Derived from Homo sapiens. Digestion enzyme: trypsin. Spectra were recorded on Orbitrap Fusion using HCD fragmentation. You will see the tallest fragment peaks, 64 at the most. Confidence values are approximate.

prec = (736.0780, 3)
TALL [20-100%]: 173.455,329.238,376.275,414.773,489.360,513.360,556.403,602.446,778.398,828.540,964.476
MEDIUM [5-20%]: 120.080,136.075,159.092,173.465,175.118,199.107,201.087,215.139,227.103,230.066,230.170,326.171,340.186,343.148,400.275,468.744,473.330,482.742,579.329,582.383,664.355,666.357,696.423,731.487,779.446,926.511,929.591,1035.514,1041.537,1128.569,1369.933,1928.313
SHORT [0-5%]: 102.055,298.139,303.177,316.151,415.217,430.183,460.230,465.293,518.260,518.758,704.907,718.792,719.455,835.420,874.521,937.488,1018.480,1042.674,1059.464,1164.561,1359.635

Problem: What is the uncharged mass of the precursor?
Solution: Computed: 2205.212 Da. Method: (m/z − 1.00728) × 3.

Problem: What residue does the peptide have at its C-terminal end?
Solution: Lysine [K].

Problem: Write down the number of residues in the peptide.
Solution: Its length is 15 residues.

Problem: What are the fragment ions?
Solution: 376.275 = y1 +K[TMT6plex], 489.360 = y2 +L, 602.446 = y3 +L, 731.487 = y4 +E, 828.540 = y5 +P, 414.773 = y5^2, 929.591 = y6 +T, 465.293 = y6^2, 1042.674 = y7 +L, 329.238 = b1 +[TMT6plex]-V, 400.275 = b2 +A, 513.360 = b3 +L, 664.355 = b4 +C[Trioxidation], 778.398 = b5 +N, 964.476 = b6 +W, 1035.514 = b7 +A, 1164.561 = b8 +E, 1018.480 = b7-NH3, 199.107 = TP internal, 201.087 = AE internal, 215.139 = LT internal, 227.103 = PE internal, 340.186 = PEL internal, 415.217 = AELT internal, 102.055 = E immonium, 159.092 = W immonium, 230.170 = cleaved tag

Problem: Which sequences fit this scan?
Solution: [TMT6plex]-VALC[Trioxidation]NWAELTPELLK[TMT6plex], 90%